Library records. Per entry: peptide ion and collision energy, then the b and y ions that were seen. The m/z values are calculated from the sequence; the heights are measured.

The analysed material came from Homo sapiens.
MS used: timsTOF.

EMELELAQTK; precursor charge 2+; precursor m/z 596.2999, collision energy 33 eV
376.219	71 y3;
390.133	62 b3;
447.256	99 y4;
503.217	100 b4;
560.340	56 y5;
632.260	67 b5;
689.383	48 y6;
802.467	71 y7;
931.509	68 y8;
1062.550	17 y9

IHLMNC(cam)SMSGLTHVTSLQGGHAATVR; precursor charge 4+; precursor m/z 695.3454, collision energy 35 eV
251.150	37 b2;
327.688	70 y6++;
364.234	57 b3;
446.272	48 y4;
505.281	69 y10++;
517.309	100 y5;
548.797	90 y11++;
599.320	40 y12++;
609.318	44 b5;
654.368	58 y6;
673.307	38 b12++;
717.384	99 y14++;
741.836	83 b13++;
767.908	68 y15++;
768.411	41 y8;
852.961	32 y17++;
896.470	14 y9;
896.477	43 y18++;
961.997	40 y19++;
1085.528	39 y21++;
1197.633	56 y12;
1244.558	18 b11;
1296.702	19 y13;
1345.606	21 b12

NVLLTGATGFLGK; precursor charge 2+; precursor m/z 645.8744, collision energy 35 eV
204.134	27 y2;
214.119	54 b2;
317.218	46 y3;
327.203	100 b3;
440.287	54 b4;
464.287	56 y4;
521.308	54 y5;
541.334	16 b5;
598.356	25 b6;
622.356	67 y6;
693.393	36 y7;
750.414	36 y8;
770.441	36 b8;
851.462	77 y9;
964.546	76 y10;
974.531	25 b10;
1077.630	37 y11;
1087.615	23 b11

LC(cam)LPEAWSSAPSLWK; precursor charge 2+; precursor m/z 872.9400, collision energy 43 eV
274.122	63 b2;
387.206	87 b3;
533.308	35 y4;
630.361	11 y5;
684.339	19 b6;
701.398	36 y6;
788.430	23 y7;
875.462	67 y8;
957.450	79 b8;
1061.542	8 y9;
1132.579	100 y10;
1358.674	23 y12;
1471.758	31 y13

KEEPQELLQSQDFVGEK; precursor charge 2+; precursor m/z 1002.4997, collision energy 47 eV
387.187	100 b3;
432.245	71 y4;
579.314	70 y5;
612.299	98 b5;
741.341	73 b6;
854.425	74 b7;
909.431	68 y8;
967.509	74 b8;
1425.686	100 b12

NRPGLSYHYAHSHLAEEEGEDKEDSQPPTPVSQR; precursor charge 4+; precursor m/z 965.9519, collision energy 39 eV
390.210	62 y3;
441.246	91 y8++;
580.286	83 b10++;
586.331	66 y5;
648.815	69 b11++;
692.331	100 b12++;
784.431	39 y7;
881.484	67 y8;
917.443	65 b16++;
1014.461	79 y18++;
1096.575	19 y10;
1197.031	44 b21++

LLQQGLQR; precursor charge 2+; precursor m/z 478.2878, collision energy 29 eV
303.178	79 y2;
355.234	31 b3;
473.283	41 y4;
601.342	100 y5;
729.400	83 y6;
842.484	11 y7

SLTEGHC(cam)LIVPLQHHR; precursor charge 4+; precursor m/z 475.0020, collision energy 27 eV
345.693	100 y5++;
449.237	81 y3;
577.295	76 y4;
636.853	43 y10++;
690.379	30 y5;
785.325	51 b7;
787.432	49 y6;
898.409	23 b8;
999.585	49 y8

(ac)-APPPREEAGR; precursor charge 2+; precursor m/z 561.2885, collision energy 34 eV
303.178	52 y3;
432.220	20 y4;
561.263	46 y5;
561.314	70 b5;
690.357	53 b6;
717.364	51 y6;
819.400	100 b7

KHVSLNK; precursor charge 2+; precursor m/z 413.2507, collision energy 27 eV
365.230	21 b3;
452.262	12 b4;
461.272	31 y4;
560.340	100 y5;
565.346	24 b5;
679.389	5 b6;
697.399	32 y6

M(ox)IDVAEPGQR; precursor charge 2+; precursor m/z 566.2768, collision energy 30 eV
376.154	56 b3;
457.252	61 y4;
475.222	41 b4;
546.259	56 b5;
586.294	80 y5;
657.331	100 y6;
756.400	71 y7;
871.427	44 y8